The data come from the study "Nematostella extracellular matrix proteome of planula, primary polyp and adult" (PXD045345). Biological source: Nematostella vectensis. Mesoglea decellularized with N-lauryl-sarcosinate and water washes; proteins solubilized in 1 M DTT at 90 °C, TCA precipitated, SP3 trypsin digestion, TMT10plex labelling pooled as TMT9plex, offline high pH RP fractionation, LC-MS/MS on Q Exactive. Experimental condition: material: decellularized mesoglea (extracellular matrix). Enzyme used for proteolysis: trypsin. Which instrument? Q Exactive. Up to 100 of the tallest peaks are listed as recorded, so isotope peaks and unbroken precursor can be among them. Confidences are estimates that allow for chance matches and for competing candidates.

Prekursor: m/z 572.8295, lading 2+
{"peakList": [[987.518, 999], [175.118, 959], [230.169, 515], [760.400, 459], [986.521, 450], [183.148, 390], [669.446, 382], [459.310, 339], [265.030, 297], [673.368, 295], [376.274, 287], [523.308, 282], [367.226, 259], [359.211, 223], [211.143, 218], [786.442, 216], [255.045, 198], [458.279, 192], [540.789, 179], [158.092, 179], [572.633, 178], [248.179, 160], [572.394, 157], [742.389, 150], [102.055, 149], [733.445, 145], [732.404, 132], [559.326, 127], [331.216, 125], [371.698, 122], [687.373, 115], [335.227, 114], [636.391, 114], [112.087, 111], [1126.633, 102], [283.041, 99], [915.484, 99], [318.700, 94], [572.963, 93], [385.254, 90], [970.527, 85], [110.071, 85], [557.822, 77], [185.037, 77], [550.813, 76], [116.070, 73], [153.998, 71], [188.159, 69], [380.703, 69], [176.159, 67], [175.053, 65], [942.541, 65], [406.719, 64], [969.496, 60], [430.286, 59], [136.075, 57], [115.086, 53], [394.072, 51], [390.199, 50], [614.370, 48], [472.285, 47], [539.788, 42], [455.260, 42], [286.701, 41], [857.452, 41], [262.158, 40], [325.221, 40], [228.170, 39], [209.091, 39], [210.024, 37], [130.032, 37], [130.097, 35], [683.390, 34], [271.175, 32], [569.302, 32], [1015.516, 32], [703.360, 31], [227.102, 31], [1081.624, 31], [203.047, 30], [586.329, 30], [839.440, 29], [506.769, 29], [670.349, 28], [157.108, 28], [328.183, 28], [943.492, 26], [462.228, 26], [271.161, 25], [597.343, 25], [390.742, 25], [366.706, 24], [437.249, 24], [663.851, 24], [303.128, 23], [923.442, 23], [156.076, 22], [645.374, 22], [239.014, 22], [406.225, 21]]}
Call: (tmt)-EVTNSPLR 99%
Mods: a TMT 6/10/11-plex tag on the N-terminus; Chemical formula: C46[13C]4H86N13[15N]O16; Theoretical neutral mass: 1143.6451 Da; Bond coverage: 7 of 7; Taxon: Nematostella vectensis; Measured neutral mass: 1143.644 Da; Order taken from the database: none
What each peak is:
ion	m/z
y1	175.118
y3	385.254
y4	472.285
y5	586.329
y6	687.373
y7	786.442
b1	359.211
b2	458.279
b3	559.326
b4	673.368
b5	760.400
b6	857.452
b7	970.527
y1-H2O	157.108
y1-NH3	158.092
y2-NH3	271.175
y4-NH3	455.260
y5-NH3	569.302
y6-NH3	670.349
b5-H2O	742.389
b6-H2O	839.440
a1	331.216
a2	430.286
a4	645.374
a5	732.404
a7	942.541
int TNS	303.128
imm. E	102.055
imm. R-NH3	112.087
intact tag	230.169